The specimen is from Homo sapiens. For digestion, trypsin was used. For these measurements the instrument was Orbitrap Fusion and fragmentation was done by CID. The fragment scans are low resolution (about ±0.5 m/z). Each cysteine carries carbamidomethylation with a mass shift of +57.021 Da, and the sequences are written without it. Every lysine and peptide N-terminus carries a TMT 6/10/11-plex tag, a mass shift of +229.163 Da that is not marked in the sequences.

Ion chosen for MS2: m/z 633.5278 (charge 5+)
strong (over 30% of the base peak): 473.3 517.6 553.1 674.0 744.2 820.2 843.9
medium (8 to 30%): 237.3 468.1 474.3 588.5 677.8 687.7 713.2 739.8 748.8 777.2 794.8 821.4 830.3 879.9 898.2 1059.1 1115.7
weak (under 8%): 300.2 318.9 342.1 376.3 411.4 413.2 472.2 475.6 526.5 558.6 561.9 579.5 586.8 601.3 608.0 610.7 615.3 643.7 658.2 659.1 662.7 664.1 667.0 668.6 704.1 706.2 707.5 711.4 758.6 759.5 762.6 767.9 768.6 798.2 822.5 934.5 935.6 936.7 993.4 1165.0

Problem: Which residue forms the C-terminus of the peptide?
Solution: Lysine, K.

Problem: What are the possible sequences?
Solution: EGGQYGLVAACAAGGQGHAMIVEAYPK (prob. 0.99)

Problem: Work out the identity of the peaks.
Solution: 237.3 is y2++ or b3++; 318.9 is y3++; 376.3 is y1; 468.1 is b7++ or y6++; 473.3 is y2 or b3; 517.6 is b8++; 553.1 is b9++; 588.5 is b10++; 601.3 is b4; 687.7 is y18+++; 707.5 is y4; 739.8 is b13++; 744.2 is y20+++; 767.9 is b14++; 794.8 is y22-H2O+++; 843.9 is y14++; 879.9 is y15++ or b17-H2O++; 898.2 is y24+++; 934.5 is b7; 1115.7 is y20++

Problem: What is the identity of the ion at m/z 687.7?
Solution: The signal at m/z 687.7 corresponds to y18+++, namely the last 18 residues (ACAAGGQGHAMIVEAYPK), charge 3+.